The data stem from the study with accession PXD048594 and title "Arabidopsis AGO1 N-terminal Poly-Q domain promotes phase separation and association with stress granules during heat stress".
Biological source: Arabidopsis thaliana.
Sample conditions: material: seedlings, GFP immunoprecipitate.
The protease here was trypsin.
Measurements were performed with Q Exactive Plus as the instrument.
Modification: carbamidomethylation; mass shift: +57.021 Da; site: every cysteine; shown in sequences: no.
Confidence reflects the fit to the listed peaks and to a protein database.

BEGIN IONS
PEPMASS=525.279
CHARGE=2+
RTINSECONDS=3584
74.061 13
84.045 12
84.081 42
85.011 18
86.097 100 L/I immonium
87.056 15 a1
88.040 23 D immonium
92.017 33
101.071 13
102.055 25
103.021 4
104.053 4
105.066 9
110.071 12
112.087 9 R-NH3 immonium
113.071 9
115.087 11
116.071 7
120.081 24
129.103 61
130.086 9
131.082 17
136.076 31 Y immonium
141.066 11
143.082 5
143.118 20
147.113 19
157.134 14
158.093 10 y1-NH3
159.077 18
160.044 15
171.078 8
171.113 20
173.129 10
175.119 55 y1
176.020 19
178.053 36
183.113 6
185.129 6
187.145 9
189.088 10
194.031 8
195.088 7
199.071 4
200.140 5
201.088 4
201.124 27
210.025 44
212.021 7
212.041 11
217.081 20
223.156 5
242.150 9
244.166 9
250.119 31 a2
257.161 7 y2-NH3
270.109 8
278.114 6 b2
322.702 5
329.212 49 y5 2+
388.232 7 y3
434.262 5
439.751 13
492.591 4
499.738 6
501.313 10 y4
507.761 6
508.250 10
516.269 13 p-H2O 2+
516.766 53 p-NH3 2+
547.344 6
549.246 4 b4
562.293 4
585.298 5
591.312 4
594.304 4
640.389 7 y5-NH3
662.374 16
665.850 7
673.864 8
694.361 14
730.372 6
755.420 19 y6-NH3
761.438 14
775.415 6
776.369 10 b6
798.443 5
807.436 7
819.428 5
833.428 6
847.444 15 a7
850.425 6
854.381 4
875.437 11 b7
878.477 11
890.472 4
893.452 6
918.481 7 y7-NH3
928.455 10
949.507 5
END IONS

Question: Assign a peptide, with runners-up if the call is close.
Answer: NYDRLNVR
How sure: 0.98
Other candidates: none found